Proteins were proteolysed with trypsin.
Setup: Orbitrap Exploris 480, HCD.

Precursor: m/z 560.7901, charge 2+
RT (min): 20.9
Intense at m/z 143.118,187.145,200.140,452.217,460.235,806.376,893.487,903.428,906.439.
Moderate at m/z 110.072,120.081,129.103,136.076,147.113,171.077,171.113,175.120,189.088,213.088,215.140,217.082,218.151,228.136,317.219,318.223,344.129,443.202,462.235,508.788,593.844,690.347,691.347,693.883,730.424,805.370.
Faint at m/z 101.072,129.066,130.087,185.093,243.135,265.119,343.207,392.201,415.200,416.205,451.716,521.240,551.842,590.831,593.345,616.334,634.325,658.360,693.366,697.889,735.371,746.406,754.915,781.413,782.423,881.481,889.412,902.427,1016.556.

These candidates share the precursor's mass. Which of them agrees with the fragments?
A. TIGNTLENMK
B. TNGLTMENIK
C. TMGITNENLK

A, which is TIGNTLENMK. The b and y ions that match come to 7 for A, 3 for B and 1 for C.

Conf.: confident
Peak identities: [(129.103, "y1-H2O"), (130.087, "y1-NH3"), (147.113, "y1"), (187.145, "a2"), (215.140, "b2"), (392.201, "y3"), (416.205, "y7-H2O++"), (521.240, "y4"), (634.325, "y5"), (735.371, "y6"), (889.412, "y8-NH3"), (906.439, "y8")]
Likely interfering peptide: TDPDMVPGMR/2 at m/z 559.76, with y1 175.120, b2 217.082, y4 460.235, y6 690.347, y7 805.370, y8 902.427